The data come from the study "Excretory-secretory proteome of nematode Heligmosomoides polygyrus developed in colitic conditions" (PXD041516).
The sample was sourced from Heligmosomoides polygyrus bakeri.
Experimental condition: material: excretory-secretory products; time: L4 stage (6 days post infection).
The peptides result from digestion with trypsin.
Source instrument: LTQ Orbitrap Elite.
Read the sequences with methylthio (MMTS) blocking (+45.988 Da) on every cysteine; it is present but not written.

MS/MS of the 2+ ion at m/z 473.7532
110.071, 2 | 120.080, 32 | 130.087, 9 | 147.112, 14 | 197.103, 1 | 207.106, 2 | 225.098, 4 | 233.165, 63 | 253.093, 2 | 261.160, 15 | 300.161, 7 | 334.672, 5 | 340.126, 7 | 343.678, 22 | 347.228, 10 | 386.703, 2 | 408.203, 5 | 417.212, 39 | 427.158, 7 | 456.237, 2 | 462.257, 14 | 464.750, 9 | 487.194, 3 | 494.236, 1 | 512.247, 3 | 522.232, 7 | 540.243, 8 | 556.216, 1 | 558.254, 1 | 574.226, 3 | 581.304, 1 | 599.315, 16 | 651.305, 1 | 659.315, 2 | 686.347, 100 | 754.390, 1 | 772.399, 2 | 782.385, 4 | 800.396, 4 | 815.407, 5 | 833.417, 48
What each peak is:
110.071 Imm-H
120.080 Imm-F
130.087 y1-NH3
147.112 y1
197.103 SH-CO internal
225.098 SH internal
233.165 a2
253.093 HD internal
261.160 b2
300.161 y5++
334.672 y6-H2O++
340.126 SHD internal
343.678 y6++
347.228 y3
408.203 y7-H2O++
417.212 y7++
427.158 SHDS internal
462.257 y4
464.750 p-H2O++
487.194 FSHD internal
581.304 y5-H2O
599.315 y5
686.347 y6
772.399 a7
782.385 b7-H2O
800.396 b7
815.407 y7-H2O
833.417 y7
Best candidate: LFSHDSLK
How sure: very strong, 99%
PTMs: none | Chemical formula: C43H67N11O13 | Explained intensity: 93% | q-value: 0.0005 | Measured neutral mass: 945.492 Da | Residues the ladder does not order: S6-L7